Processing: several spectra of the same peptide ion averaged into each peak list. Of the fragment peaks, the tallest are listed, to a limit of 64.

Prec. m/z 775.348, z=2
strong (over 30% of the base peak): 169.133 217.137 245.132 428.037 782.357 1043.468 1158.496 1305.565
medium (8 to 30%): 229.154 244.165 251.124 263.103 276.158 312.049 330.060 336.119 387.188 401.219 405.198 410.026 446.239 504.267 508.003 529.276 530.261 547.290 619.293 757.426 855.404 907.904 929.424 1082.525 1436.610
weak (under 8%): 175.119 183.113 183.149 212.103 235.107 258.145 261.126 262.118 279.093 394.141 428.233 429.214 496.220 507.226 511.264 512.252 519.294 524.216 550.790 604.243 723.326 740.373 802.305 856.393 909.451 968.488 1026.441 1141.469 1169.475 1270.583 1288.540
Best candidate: LMFDNFYDVEEK (99%)
Modifications: none; Elemental formula: C71H100N14O23S; Cleavages seen: 10 of 11; Protein match: Aconitate hydratase B (acnB, P36683); Residues whose order the peaks leave open: E11-K12
Ion assignments: 217.137 = a2; 235.107 = int. FD-CO; 245.132 = b2; 258.145 = y2-H2O; 262.118 = int. NF; 263.103 = int. FD; 276.158 = y2; 279.093 = int. YD; 387.188 = y3-H2O; 394.141 = int. MFD; 405.198 = y3; 504.267 = y4; 507.226 = b4; 524.216 = int. FDNF; 604.243 = b5-NH3; 619.293 = y5; 782.357 = y6; 929.424 = y7; 1026.441 = y8-NH3; 1043.468 = y8; 1141.469 = y9-NH3; 1158.496 = y9; 1288.540 = y10-NH3; 1305.565 = y10; 1436.610 = y11

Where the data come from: The sample was obtained from Escherichia coli. Fragmentation | HCD.